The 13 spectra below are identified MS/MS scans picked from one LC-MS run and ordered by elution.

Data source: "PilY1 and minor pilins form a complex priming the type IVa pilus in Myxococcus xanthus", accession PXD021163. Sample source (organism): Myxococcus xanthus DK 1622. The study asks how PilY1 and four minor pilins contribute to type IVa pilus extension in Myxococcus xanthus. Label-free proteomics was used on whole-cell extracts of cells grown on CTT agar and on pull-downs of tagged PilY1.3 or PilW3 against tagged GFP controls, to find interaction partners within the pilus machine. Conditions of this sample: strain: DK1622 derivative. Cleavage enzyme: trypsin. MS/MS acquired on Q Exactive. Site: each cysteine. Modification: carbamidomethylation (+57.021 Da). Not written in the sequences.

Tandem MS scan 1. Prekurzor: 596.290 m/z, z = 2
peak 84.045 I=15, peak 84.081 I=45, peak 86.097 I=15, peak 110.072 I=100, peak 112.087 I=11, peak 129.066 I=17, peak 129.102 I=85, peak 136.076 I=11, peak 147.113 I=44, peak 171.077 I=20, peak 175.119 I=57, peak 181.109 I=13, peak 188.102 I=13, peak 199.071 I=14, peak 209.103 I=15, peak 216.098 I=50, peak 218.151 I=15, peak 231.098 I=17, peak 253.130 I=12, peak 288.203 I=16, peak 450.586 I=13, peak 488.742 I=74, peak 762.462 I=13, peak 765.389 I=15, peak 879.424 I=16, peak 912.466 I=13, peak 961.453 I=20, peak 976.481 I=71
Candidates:
1. TNPNAM[Oxidation]ESIAK (95%)
Formula: C48H82N14O19S | Calculated mass: 1190.5601 Da | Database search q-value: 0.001 | Precursor neutral mass: 1190.565 Da
Fragment ions: [(129.102, "y1-H2O"), (488.742, "y9^2+"), (976.481, "y9"), (216.098, "b2"), (84.081, "Imm-K-NH3"), (147.113, "y1"), (879.424, "y8"), (84.045, "Imm-E-H2O"), (86.097, "Imm-L/I"), (765.389, "y7"), (218.151, "y2"), (199.071, "b2-NH3"), (188.102, "a2")]

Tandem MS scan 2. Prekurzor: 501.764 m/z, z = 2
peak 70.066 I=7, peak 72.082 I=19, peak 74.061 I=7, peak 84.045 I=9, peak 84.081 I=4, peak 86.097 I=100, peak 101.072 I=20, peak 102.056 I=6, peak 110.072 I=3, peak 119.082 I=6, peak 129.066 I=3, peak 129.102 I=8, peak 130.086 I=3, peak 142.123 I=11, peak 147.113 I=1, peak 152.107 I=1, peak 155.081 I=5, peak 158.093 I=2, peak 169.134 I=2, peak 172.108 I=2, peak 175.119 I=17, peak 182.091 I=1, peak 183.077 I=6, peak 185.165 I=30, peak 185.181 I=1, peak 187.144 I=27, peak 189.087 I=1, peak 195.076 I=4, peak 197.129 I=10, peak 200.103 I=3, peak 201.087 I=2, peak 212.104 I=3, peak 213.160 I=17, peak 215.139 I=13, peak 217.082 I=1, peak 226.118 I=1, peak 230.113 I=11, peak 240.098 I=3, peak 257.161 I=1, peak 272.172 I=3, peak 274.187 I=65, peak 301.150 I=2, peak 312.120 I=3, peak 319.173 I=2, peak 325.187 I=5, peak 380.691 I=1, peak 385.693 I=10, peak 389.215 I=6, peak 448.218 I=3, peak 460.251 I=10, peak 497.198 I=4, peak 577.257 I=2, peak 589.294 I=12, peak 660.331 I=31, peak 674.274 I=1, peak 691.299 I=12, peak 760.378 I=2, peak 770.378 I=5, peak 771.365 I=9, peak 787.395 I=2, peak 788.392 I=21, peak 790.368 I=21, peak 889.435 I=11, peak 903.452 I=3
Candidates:
1. ITQAEADVR (99%)
Formula: C41H71N13O16 | Calculated mass: 1001.5142 Da | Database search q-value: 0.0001 | Precursor neutral mass: 1001.513 Da
Fragment ions: [(86.097, "Imm-L/I"), (274.187, "y2"), (660.331, "y6"), (187.144, "a2"), (788.392, "y7"), (101.072, "Imm-Q"), (72.082, "Imm-V"), (175.119, "y1"), (215.139, "b2"), (589.294, "y5"), (230.113, "TQ internal"), (889.435, "y8"), (460.251, "y4"), (385.693, "y7-H2O^2+"), (197.129, "b2-H2O"), (84.045, "Imm-E-H2O"), (771.365, "y7-NH3"), (74.061, "Imm-T"), (102.056, "Imm-E"), (183.077, "AE-H2O internal"), (389.215, "y3"), (325.187, "b3-H2O"), (770.378, "y7-H2O"), (200.103, "QA internal"), (212.104, "TQ-H2O internal"), (201.087, "AE internal"), (301.150, "TQA internal"), (158.093, "y1-NH3"), (172.108, "QA-CO internal"), (257.161, "y2-NH3")]

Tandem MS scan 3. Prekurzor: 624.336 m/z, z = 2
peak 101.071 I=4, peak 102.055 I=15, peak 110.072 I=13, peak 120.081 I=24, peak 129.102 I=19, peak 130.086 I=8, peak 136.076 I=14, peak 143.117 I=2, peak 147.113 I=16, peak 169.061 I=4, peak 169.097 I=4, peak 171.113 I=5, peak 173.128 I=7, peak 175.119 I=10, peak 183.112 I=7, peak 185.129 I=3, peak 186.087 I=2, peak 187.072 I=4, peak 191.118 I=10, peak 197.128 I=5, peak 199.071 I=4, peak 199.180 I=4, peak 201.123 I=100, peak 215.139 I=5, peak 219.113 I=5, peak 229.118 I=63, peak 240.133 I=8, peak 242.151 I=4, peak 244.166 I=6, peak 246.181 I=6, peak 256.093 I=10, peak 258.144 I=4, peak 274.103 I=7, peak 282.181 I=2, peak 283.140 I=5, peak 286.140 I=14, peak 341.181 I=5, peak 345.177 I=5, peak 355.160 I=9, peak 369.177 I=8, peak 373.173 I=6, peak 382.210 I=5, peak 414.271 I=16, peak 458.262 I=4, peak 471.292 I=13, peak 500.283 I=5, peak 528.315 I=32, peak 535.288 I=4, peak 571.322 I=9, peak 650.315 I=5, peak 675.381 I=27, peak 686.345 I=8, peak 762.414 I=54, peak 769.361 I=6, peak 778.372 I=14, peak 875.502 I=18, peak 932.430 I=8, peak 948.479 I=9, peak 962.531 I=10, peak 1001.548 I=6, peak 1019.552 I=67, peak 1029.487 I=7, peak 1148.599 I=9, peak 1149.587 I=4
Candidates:
1. VEGSLSFGGPAVK (99%)
Formula: C56H90N14O18 | Calculated mass: 1246.6558 Da | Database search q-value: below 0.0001 | Precursor neutral mass: 1246.657 Da
Fragment ions: [(201.123, "a2"), (1019.552, "y11"), (229.118, "b2"), (762.414, "y8"), (528.315, "y6"), (675.381, "y7"), (120.081, "Imm-F"), (129.102, "y1-H2O"), (875.502, "y9"), (147.113, "y1"), (414.271, "y4"), (102.055, "Imm-E"), (286.140, "b3"), (471.292, "y5"), (256.093, "EGS-H2O internal"), (962.531, "y10"), (355.160, "b4-H2O"), (1148.599, "y12"), (130.086, "y1-NH3"), (274.103, "EGS internal"), (373.173, "b4"), (246.181, "y2"), (1001.548, "y11-H2O"), (345.177, "a4"), (171.113, "AV internal"), (283.140, "GGPA internal"), (169.097, "PA internal"), (169.061, "EG-H2O internal"), (187.072, "EG internal"), (258.144, "a3"), (143.117, "AV-CO internal")]
Probably co-isolated: LSVGIGADYQPK (2+, m/z 624.34): y2 244.166, y4 535.288, y5 650.315, y7 778.372, y9 948.479

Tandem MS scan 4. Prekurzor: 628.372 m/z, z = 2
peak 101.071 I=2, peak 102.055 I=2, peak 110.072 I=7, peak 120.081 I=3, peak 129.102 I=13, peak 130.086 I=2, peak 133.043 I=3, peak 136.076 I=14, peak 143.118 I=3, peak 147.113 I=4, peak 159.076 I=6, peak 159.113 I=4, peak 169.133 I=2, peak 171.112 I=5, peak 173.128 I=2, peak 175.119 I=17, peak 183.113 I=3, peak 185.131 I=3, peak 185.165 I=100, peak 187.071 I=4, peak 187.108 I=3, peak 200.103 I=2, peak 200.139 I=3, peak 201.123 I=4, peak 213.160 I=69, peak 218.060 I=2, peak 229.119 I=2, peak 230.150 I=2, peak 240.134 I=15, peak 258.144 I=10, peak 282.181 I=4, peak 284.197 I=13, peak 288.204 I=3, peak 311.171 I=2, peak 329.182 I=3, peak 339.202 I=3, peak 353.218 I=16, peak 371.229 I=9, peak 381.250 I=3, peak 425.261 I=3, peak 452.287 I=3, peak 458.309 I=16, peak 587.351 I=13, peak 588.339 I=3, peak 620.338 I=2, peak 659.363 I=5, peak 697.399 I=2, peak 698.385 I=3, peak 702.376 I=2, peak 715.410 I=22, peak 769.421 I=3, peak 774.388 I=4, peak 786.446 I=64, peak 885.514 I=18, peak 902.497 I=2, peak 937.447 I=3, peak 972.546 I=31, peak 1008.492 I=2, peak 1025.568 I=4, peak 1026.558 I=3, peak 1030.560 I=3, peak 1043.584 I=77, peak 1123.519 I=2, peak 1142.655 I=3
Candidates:
1. LVASVAQEGLLR (99%)
Formula: C55H98N16O17 | Calculated mass: 1254.7296 Da | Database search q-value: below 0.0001 | Precursor neutral mass: 1254.729 Da
Fragment ions: [(185.165, "a2"), (1043.584, "y10"), (213.160, "b2"), (786.446, "y7"), (972.546, "y9"), (715.410, "y6"), (885.514, "y8"), (175.119, "y1"), (353.218, "b4-H2O"), (458.309, "y4"), (240.134, "VAS-H2O internal"), (284.197, "b3"), (587.351, "y5"), (258.144, "VAS internal"), (371.229, "b4"), (159.076, "AS internal"), (171.112, "VA internal"), (159.113, "SV-CO internal"), (1025.568, "y10-H2O"), (187.071, "EG internal"), (288.204, "y2"), (769.421, "y7-NH3"), (329.182, "ASVA internal"), (698.385, "y6-NH3"), (143.118, "VA-CO internal"), (452.287, "b5-H2O"), (1142.655, "y11"), (1026.558, "y10-NH3"), (187.108, "SV internal"), (102.055, "Imm-E"), (101.071, "Imm-Q"), (200.103, "AQ internal"), (697.399, "y6-H2O")]

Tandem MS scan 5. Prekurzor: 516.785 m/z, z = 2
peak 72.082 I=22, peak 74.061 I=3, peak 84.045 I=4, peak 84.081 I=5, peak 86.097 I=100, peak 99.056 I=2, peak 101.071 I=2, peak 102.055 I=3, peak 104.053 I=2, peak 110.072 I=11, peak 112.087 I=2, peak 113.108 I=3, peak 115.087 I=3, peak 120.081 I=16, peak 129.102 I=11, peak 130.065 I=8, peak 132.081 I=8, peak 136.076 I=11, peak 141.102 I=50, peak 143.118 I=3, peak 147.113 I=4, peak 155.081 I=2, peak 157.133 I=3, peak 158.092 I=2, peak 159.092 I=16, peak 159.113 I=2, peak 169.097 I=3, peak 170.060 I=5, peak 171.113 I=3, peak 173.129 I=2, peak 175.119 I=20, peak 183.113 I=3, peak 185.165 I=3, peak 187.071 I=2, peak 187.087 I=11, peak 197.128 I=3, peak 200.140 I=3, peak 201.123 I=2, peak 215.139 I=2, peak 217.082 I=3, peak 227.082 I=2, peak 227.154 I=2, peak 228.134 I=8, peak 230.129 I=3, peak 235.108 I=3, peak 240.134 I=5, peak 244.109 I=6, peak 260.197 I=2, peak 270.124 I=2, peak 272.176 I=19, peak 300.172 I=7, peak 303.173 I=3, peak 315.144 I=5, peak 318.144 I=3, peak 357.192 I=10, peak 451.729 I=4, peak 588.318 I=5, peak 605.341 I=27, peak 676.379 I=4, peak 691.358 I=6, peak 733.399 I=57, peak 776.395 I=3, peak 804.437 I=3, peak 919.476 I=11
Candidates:
1. IWGAPGYLR (99%)
Formula: C50H73N13O11 | Calculated mass: 1031.5553 Da | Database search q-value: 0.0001 | Precursor neutral mass: 1031.555 Da
Fragment ions: [(86.097, "Imm-L/I"), (733.399, "y7"), (141.102, "AP-CO internal"), (605.341, "y5"), (175.119, "y1"), (272.176, "a2"), (159.092, "Imm-W"), (136.076, "Imm-Y"), (919.476, "y8"), (357.192, "b3"), (300.172, "b2"), (244.109, "WG internal"), (315.144, "WGA internal"), (588.318, "y5-NH3"), (451.729, "y8-NH3^2+"), (676.379, "y6"), (318.144, "PGY internal"), (303.173, "y5^2+"), (169.097, "AP internal"), (158.092, "y1-NH3"), (155.081, "PG internal"), (112.087, "Imm-R-NH3")]

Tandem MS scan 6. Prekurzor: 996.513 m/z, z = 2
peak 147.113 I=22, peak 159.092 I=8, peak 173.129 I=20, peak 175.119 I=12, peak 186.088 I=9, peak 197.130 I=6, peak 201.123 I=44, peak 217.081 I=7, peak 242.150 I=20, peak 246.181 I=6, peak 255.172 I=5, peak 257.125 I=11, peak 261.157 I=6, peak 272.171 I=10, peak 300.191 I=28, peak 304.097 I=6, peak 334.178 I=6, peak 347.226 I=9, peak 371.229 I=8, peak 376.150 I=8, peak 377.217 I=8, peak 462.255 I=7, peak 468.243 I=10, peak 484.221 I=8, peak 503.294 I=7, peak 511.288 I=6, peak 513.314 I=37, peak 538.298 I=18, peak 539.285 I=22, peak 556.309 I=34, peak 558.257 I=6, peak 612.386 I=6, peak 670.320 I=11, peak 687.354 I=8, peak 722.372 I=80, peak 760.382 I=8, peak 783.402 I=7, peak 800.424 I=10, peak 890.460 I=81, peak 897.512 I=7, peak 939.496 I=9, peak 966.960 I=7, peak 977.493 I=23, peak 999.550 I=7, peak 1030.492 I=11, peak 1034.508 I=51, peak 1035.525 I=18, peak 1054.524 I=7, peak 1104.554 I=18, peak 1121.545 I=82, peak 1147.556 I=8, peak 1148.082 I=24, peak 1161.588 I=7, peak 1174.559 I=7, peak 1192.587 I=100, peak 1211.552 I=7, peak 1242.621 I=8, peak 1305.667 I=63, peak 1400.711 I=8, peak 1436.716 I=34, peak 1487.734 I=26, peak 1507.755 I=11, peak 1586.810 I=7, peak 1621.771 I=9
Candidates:
1. SLVANAMLASGSPAPYDTVK (99%)
Formula: C87H142N22O29S | Calculated mass: 1991.0034 Da | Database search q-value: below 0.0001 | Precursor neutral mass: 1991.011 Da
Fragment ions: [(1192.587, "y12"), (1121.545, "y11"), (890.460, "y8"), (722.372, "y6"), (1305.667, "y13"), (1034.508, "y10"), (201.123, "b2"), (1436.716, "y14"), (556.309, "b6"), (300.191, "b3"), (977.493, "y9"), (147.113, "y1"), (539.285, "b6-NH3"), (173.129, "a2"), (538.298, "b6-H2O"), (670.320, "b7-NH3"), (257.125, "ANA internal"), (1507.755, "y15"), (468.243, "b5-NH3"), (800.424, "b8"), (186.088, "AN internal"), (1621.771, "y16"), (347.226, "y3"), (371.229, "b4"), (687.354, "b7"), (376.150, "PYD internal"), (783.402, "b8-NH3"), (462.255, "y4"), (217.081, "DT internal"), (246.181, "y2")]

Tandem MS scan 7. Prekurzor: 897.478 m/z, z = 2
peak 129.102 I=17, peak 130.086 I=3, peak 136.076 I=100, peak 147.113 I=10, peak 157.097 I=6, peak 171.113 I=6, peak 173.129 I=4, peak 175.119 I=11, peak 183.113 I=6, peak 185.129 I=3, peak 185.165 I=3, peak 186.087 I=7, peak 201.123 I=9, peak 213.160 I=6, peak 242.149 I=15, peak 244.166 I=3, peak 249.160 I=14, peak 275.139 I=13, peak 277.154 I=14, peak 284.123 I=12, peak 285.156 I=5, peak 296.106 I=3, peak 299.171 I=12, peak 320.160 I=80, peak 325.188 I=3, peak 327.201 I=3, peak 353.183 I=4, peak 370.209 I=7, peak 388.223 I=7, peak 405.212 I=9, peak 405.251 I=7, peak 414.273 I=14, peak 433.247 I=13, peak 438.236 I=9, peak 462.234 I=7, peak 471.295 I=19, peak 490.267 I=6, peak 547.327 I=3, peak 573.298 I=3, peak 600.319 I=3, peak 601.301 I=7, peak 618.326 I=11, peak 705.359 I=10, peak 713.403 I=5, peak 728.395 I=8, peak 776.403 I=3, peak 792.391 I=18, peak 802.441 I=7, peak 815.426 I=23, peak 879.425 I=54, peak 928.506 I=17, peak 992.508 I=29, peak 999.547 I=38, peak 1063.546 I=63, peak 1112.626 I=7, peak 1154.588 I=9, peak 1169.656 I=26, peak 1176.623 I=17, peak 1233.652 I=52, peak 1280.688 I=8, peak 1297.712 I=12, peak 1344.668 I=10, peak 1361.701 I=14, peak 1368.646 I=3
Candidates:
1. GVYLQGIAISSSM[Oxidation]GPGIK (99%)
Formula: C79H132N20O25S | Calculated mass: 1792.9393 Da | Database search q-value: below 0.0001 | Precursor neutral mass: 1792.941 Da
Fragment ions: [(136.076, "Imm-Y"), (320.160, "b3"), (1063.546, "y11"), (879.425, "y9"), (1233.652, "y13"), (999.547, "y11-CH4SO"), (992.508, "y10"), (1169.656, "y13-CH4SO"), (815.426, "y9-CH4SO"), (471.295, "y5"), (792.391, "y8"), (928.506, "y10-CH4SO"), (129.102, "a2"), (1176.623, "b12"), (242.149, "LQ internal"), (1361.701, "y14"), (414.273, "y4"), (249.160, "YL-CO internal"), (277.154, "YL internal"), (433.247, "b4"), (1297.712, "y14-CH4SO"), (299.171, "LQG internal"), (618.326, "b6"), (705.359, "y7"), (1344.668, "y14-NH3"), (147.113, "y1"), (201.123, "IS internal"), (405.212, "YLQ internal"), (728.395, "y8-CH4SO"), (405.251, "a4"), (1112.626, "y12-CH4SO"), (186.087, "QG internal"), (370.209, "QGIA internal"), (802.441, "b8"), (462.234, "YLQG internal"), (601.301, "b6-NH3"), (157.097, "b2"), (183.113, "IS-H2O internal"), (171.113, "GI internal"), (713.403, "b7-H2O"), (173.129, "IS-CO internal"), (185.129, "IA internal"), (600.319, "b6-H2O"), (130.086, "y1-NH3"), (325.188, "GPGI internal")]

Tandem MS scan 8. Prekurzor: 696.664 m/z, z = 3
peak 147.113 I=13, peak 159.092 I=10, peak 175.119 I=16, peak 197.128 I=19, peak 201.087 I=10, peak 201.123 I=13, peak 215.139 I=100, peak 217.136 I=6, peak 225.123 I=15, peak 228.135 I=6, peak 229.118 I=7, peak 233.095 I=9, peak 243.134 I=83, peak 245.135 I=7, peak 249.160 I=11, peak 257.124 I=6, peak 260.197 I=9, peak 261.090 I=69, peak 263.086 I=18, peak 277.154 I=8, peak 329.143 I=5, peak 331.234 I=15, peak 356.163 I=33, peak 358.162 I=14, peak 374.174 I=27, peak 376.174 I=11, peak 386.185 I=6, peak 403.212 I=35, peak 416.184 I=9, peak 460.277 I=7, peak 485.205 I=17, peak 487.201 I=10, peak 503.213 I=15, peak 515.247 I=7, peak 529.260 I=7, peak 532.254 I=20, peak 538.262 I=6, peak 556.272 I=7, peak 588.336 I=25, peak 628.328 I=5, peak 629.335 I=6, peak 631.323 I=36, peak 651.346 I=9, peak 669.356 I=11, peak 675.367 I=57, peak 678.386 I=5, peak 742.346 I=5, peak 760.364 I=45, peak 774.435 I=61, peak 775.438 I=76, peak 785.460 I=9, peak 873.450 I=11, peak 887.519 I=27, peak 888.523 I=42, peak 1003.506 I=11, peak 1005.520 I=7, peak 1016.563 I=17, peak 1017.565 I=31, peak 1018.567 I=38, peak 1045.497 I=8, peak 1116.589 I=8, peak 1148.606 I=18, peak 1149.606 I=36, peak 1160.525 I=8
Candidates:
1. EAVQQLMQDGDIEVEPMR (99%)
Formula: C86H142N24O32S2 | Calculated mass: 2086.9663 Da | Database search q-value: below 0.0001 | Precursor neutral mass: 2086.970 Da
Fragment ions: [(760.364, "y6"), (631.323, "y5"), (403.212, "y3"), (532.254, "y4"), (175.119, "y1"), (669.356, "b6"), (873.450, "y7"), (201.087, "b2"), (651.346, "b6-H2O"), (1160.525, "y10"), (1045.497, "y9"), (556.272, "b5"), (386.185, "y3-NH3"), (538.262, "b5-H2O")]
Probably co-isolated: ELMEIVSGAEALK (2+, m/z 695.37): y1 147.113, b2 243.134, y2 260.197, y3 331.234, b3 374.174, y4 460.277, b4 503.213, y6 588.336, y7 675.367, y8 774.435, y9 887.519, y10 1016.563

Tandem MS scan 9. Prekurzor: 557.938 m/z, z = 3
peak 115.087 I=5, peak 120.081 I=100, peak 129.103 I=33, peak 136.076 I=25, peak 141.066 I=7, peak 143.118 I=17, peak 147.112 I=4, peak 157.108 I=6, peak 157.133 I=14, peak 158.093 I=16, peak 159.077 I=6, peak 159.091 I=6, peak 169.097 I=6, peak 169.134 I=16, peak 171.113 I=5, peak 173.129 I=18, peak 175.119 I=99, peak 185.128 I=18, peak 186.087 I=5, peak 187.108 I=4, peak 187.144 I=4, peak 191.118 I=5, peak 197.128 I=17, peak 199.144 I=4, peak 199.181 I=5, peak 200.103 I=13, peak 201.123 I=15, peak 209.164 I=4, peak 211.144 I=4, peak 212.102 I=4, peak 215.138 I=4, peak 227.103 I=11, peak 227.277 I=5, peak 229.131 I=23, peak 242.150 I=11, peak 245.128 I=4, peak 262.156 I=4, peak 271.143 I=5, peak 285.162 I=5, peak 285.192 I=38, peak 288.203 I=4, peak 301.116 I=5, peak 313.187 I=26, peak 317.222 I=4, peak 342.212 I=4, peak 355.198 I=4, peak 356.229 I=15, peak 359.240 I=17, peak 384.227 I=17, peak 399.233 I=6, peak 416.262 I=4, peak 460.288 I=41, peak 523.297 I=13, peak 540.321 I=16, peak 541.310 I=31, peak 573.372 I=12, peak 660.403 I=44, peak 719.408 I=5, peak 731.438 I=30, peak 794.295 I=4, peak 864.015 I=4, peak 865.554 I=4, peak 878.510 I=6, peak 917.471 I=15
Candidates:
1. GGADDGYSAFASLTAIR (99%)
Formula: C72H110N20O26 | Calculated mass: 1670.7900 Da | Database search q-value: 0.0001 | Precursor neutral mass: 1670.792 Da
Fragment ions: [(120.081, "Imm-F"), (175.119, "y1"), (660.403, "y6"), (460.288, "y4"), (731.438, "y7"), (136.076, "Imm-Y"), (173.129, "SL-CO internal"), (185.128, "AI internal"), (197.128, "LT-H2O internal"), (359.240, "y3"), (158.093, "a3"), (201.123, "SL internal"), (157.133, "AI-CO internal"), (573.372, "y5"), (141.066, "SA-H2O internal"), (878.510, "y8"), (157.108, "y1-H2O"), (159.077, "SA internal"), (186.087, "b3"), (301.116, "b4"), (215.138, "LT internal"), (342.212, "y3-NH3"), (794.295, "b9"), (187.144, "LT-CO internal"), (288.203, "y2")]

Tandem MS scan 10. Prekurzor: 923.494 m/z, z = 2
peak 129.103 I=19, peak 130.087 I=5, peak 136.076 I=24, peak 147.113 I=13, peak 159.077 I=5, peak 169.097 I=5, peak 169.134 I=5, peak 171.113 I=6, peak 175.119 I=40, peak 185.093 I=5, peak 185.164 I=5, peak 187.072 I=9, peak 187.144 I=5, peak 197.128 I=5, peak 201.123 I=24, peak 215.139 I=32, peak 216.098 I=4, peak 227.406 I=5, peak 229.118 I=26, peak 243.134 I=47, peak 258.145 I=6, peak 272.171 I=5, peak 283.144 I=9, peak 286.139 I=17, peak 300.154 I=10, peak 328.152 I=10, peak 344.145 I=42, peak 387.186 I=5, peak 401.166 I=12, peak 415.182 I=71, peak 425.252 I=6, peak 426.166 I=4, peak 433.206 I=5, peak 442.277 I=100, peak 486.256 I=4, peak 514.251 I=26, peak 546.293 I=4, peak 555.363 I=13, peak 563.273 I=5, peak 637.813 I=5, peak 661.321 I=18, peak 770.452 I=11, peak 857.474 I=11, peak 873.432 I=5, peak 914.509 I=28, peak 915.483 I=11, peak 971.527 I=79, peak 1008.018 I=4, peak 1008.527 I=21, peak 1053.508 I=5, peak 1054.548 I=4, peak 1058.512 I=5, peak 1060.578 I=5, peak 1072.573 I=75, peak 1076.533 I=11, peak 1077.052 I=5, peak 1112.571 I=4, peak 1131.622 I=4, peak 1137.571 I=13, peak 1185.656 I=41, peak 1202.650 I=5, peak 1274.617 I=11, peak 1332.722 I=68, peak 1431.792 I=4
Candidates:
1. DIDAVFLTGGSSQIPAVR (90%)
Formula: C81H132N22O27 | Calculated mass: 1844.9632 Da | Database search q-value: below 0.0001 | Precursor neutral mass: 1844.973 Da
Fragment ions: [(442.277, "y4"), (971.527, "y10"), (1072.573, "y11"), (415.182, "b4"), (1332.722, "y13"), (344.145, "b3"), (1185.656, "y12"), (175.119, "y1"), (215.139, "LT internal"), (914.509, "y9"), (229.118, "b2"), (514.251, "b5"), (201.123, "a2"), (661.321, "b6"), (286.139, "DAV internal"), (555.363, "y5"), (857.474, "y8"), (770.452, "y7"), (1076.533, "b11"), (300.154, "IDA internal"), (187.072, "DA internal"), (171.113, "AV internal"), (425.252, "y4-NH3"), (433.206, "DAVF internal"), (1058.512, "b11-H2O"), (387.186, "a4"), (187.144, "LT-CO internal"), (169.097, "PA internal"), (159.077, "TG internal"), (197.128, "LT-H2O internal"), (1431.792, "y14"), (216.098, "SQ internal"), (486.256, "a5")]

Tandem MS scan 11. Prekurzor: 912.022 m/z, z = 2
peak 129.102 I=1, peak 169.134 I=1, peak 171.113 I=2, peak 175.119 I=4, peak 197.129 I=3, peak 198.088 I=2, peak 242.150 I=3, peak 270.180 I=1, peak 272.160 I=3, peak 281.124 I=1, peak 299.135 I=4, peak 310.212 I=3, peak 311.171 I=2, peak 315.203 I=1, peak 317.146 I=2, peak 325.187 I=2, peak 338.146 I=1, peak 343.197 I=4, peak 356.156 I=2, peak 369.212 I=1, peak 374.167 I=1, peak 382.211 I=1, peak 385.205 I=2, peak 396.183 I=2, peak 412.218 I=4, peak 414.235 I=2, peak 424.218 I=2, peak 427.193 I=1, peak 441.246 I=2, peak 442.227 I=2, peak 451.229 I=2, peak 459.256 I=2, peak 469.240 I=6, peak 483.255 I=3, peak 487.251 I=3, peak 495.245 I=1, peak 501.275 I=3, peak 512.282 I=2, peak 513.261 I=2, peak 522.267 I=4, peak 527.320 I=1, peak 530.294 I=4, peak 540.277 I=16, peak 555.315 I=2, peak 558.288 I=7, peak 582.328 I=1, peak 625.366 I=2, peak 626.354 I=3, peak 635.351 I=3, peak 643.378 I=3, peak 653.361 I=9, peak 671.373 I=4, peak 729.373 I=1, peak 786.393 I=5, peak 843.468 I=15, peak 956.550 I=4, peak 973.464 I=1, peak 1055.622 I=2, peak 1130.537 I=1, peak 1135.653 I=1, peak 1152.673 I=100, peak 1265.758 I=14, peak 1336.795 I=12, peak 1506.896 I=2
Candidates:
1. GSATGLALPVLPTAAVASAR (90%)
Formula: C80H139N23O25 | Calculated mass: 1822.0312 Da | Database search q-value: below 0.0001 | Precursor neutral mass: 1822.029 Da
Fragment ions: [(1152.673, "y12"), (540.277, "b7-H2O"), (843.468, "y9"), (1265.758, "y13"), (1336.795, "y14"), (653.361, "b8-H2O"), (558.288, "b7"), (469.240, "b6-H2O"), (671.373, "b8"), (343.197, "ATGL internal"), (956.550, "y10"), (299.135, "b4-H2O"), (175.119, "y1"), (530.294, "a7"), (242.150, "GLA internal"), (487.251, "b6"), (197.129, "PV internal"), (272.160, "TGL internal"), (310.212, "LPV internal"), (643.378, "a8"), (317.146, "b4"), (356.156, "b5-H2O"), (1055.622, "y11"), (459.256, "a6"), (198.088, "b3-H2O"), (171.113, "GL internal"), (1506.896, "y16"), (1135.653, "y12-NH3"), (374.167, "b5"), (169.134, "PV-CO internal")]

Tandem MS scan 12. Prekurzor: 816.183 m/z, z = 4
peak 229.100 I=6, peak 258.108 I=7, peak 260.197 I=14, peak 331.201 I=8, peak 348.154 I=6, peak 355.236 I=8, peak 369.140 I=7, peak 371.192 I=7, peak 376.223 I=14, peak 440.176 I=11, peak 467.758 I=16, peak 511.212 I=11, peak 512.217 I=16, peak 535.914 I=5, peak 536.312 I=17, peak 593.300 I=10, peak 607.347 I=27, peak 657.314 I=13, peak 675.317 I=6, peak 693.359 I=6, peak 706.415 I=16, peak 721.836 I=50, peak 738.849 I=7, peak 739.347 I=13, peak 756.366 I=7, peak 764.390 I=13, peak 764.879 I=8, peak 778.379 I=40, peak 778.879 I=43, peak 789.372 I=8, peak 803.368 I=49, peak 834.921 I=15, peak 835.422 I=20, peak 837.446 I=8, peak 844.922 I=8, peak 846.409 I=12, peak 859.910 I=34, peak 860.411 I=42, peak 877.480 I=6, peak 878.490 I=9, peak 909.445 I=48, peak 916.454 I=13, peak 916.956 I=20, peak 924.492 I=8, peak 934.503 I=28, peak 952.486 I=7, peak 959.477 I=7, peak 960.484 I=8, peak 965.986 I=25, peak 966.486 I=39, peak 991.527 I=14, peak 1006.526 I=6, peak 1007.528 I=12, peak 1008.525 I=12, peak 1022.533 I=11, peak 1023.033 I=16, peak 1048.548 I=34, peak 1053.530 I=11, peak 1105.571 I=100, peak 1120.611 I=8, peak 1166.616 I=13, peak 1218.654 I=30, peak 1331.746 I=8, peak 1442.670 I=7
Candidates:
1. VIYPGLTSHPDHATAQELLLGGGPMVAFEIK (90%)
Formula: C149H233N37O43S | Calculated mass: 3260.6904 Da | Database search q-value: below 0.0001 | Precursor neutral mass: 3260.703 Da
Fragment ions: [(1105.571, "y11"), (909.445, "b17^2+"), (966.486, "b18^2+ isotope"), (1048.548, "y10"), (1218.654, "y12"), (934.503, "y8"), (607.347, "y5"), (965.986, "b18^2+"), (536.312, "y4"), (1023.033, "b19^2+ isotope"), (706.415, "y6"), (467.758, "y8^2+"), (376.223, "b3"), (991.527, "y9"), (260.197, "y2"), (1022.533, "b19^2+"), (593.300, "PGLTSH internal"), (844.922, "b16^2+"), (837.446, "y7"), (1331.746, "y13"), (371.192, "QEL internal"), (675.317, "PMVAFE internal"), (348.154, "AFE internal")]

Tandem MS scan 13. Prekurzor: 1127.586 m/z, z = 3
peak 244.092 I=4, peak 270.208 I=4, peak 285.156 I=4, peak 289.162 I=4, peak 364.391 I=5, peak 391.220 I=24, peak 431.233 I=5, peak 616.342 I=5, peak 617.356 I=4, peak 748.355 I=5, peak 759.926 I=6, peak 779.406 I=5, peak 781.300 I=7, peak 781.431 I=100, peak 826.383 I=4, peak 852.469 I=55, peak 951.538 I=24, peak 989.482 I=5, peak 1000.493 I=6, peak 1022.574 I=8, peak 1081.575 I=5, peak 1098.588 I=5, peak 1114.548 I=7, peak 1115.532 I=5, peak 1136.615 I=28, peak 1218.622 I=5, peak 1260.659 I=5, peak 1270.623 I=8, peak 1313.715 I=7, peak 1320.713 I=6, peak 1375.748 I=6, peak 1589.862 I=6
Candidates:
1. YLDENLGALEVTLTDQDVAAINAVAPPGVAAGGR (90%)
Formula: C147H238N40O51 | Calculated mass: 3379.7260 Da | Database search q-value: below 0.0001 | Precursor neutral mass: 3379.736 Da
Fragment ions: [(781.431, "y9"), (852.469, "y10"), (1136.615, "y13"), (951.538, "y11"), (391.220, "y9^2+"), (1022.574, "y12"), (431.233, "y5"), (748.355, "b6"), (289.162, "y3"), (244.092, "EN internal"), (285.156, "NLG internal")]